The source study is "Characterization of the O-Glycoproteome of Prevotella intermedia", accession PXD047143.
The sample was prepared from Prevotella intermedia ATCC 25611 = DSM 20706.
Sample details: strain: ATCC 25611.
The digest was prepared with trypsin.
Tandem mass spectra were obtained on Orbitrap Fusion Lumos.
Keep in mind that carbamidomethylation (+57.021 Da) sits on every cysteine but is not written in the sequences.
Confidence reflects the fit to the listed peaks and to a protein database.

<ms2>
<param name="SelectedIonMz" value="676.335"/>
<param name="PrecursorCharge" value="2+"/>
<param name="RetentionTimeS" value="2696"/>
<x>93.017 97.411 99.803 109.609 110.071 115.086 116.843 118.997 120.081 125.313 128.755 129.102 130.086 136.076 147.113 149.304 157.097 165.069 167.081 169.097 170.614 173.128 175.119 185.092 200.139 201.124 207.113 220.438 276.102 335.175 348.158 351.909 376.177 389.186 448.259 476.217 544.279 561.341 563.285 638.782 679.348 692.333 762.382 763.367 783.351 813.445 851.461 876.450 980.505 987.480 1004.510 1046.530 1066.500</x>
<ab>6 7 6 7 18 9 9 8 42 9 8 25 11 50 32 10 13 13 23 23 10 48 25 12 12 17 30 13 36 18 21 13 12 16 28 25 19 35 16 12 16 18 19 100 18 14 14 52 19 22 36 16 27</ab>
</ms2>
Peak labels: 147.113: y1, 335.175: y3, 448.259: y4, 563.285: y5, 692.333: y6, 763.367: y7, 876.450: y8, 1004.510: y9, 201.124: b2, 348.158: b3, 476.217: b4, 129.102: y1-18, 130.086: y1-17, 987.480: y9-17, 173.128: a2, 389.186: internal LM[+15.9949]Q
Hits:
- SLM[+15.9949]QIAEDLGMK, 99%
Modified residues: oxidation on M3
Precursor neutral mass: 1350.655 Da